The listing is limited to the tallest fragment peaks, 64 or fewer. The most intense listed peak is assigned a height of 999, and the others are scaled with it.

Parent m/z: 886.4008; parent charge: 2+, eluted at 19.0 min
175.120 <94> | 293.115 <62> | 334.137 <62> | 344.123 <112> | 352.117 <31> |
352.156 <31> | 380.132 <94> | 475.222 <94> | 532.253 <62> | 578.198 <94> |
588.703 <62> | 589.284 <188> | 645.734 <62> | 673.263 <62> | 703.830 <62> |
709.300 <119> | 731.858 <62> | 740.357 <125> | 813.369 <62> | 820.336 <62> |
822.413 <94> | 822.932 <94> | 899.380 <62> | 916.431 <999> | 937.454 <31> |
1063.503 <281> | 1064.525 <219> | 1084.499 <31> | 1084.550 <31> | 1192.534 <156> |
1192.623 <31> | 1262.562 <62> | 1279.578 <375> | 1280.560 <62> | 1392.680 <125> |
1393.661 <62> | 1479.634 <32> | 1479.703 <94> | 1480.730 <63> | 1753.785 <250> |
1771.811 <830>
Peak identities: y1 (175.12); y4 (589.28); y7 (916.43); y8 (1063.50); y8(2+) (532.25); y9 (1192.53); y10 (1279.58); y11 (1392.68); y12 (1479.70); y12(2+) (740.36); b2 (293.12); b6 (709.30); y10-NH3 (1262.56); y13-NH3(2+) (813.37); b4-H2O (475.22); a3 (352.16); p (1771.81)
Proposed sequence: EYSLSEFPTENHYR
Match probability: 99%
Calculated monoisotopic mass: 1770.7849 Da | Precursor mass error: +1.2 ppm | Explained intensity: 67% | Bond coverage: 8 of 13 | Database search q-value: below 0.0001 | Precursor neutral mass: 1770.787 Da | Order not fixed by the main ion series: E1-Y2, P8-E10, N11-Y13

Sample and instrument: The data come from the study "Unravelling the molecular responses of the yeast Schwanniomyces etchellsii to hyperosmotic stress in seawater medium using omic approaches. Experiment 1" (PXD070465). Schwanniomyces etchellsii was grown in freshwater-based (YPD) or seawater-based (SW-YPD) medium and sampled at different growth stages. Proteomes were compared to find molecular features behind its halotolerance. Proteins were proteolysed with trypsin. Instrument for these spectra: TripleTOF 6600+.